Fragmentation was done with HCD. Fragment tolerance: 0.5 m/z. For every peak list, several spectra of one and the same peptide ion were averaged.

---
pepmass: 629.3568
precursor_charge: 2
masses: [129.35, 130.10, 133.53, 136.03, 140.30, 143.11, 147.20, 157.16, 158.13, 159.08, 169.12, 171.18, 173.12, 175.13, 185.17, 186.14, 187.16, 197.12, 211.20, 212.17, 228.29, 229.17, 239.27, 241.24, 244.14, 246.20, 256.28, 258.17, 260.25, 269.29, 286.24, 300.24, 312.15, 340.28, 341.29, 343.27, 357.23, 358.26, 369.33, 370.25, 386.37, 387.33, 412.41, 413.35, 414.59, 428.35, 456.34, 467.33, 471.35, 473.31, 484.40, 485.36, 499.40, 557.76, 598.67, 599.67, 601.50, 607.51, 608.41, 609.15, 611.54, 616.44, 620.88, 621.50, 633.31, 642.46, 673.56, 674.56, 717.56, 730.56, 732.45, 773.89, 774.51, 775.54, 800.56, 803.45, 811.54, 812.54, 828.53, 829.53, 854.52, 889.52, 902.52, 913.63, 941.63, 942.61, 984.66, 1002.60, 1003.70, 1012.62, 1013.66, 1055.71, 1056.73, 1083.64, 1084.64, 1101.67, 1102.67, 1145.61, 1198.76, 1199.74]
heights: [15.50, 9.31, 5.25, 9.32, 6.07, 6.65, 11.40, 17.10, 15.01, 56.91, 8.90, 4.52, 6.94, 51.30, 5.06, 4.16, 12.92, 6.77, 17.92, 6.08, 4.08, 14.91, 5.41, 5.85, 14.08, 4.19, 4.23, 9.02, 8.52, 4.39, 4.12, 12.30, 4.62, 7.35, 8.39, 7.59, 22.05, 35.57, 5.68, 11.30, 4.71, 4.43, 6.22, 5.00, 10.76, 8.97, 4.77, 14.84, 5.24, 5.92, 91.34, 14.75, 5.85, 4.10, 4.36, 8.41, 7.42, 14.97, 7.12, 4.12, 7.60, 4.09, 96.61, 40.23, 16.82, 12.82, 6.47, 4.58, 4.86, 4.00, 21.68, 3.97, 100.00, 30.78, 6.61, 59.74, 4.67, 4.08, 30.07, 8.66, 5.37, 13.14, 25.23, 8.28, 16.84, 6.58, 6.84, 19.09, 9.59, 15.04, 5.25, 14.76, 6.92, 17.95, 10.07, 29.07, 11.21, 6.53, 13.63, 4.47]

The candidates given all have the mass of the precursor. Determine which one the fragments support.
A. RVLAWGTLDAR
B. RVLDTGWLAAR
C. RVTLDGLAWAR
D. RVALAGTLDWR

The answer is B. Number of matched b and y ions: 9 for A, 19 for B, 12 for C and 5 for D.

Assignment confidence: 99%
Marked peaks: {"175.13": "y1+ +R", "246.20": "y2+ +A", "616.44": "y5+ +WLA", "673.56": "y6+ +G", "774.51": "y7+ +T", "889.52": "y8+ +D", "1002.60": "y9+ +L", "1101.67": "y10+ +V", "256.28": "b2+ +RV", "369.33": "b3+ +L", "484.40": "b4+ +D", "642.46": "b6+ +TG", "828.53": "b7+ +W", "941.63": "b8+ +L", "1012.62": "b9+ +A", "1083.64": "b10+ +A", "157.16": "y1-H2O+", "229.17": "y2-NH3+", "300.24": "y3-NH3+", "412.41": "y4-H2O+", "239.27": "b2-NH3+", "467.33": "b4-NH3+", "811.54": "b7-NH3+", "341.29": "a3+", "456.34": "a4+", "913.63": "a8+", "159.08": "imm(W)", "485.36": "b4+ M+1", "775.54": "y7+ M+1", "829.53": "b7+ M+1", "942.61": "b8+ M+1", "1003.70": "y9+ M+1", "1013.66": "b9+ M+1", "1102.67": "y10+ M+1"}